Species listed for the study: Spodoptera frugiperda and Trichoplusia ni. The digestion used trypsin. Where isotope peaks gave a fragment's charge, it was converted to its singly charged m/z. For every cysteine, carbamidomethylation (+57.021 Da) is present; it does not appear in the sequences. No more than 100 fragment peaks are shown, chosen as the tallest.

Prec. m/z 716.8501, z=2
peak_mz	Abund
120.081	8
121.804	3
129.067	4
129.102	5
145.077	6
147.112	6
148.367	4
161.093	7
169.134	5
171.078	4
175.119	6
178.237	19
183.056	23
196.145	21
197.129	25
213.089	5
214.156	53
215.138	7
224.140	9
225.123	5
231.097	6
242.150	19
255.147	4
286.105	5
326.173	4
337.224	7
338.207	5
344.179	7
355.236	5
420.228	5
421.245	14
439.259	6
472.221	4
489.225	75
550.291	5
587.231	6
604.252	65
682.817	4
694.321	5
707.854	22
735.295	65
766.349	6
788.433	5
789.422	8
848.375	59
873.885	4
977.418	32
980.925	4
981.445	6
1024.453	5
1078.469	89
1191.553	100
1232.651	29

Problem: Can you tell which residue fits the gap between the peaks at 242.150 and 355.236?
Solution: Taking the difference yields 113.086, in agreement with leucine or isoleucine (L/I), residue mass 113.084.

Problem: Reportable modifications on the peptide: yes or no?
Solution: Yes, the peptide carries deamidation on N8.

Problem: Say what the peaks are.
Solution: 175.119 y1 +R, 489.225 y4 +GCP, 604.252 y5 +N(+0.98), 735.295 y6 +M, 848.375 y7 +L, 977.418 y8 +E, 1078.469 y9 +T, 1191.553 y10 +L, 242.150 b2 +QI, 355.236 b3 +L, 255.147 y2-NH3, 587.231 y5-NH3, 224.140 b2-H2O, 225.123 b2-NH3, 337.224 b3-H2O, 338.207 b3-NH3, 439.259 b4-NH3, 214.156 a2, 197.129 LT-H2O internal, 213.089 TE-H2O internal, 215.138 LT internal, 231.097 TE internal

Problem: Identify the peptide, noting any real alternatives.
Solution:
  QILTELMN(+0.98)GCPR: 99%

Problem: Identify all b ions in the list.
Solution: b2 and b3.

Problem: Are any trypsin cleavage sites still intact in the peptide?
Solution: None present.

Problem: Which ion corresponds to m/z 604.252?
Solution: Identity of m/z 604.252: y5 - the last 5 residues (NGCPR), charge 1+.

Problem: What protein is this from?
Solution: 39S ribosomal protein L28, mitochondrial (LOC113508020, A0A7E5X0T5, Trichoplusia ni), residues 170 to 181.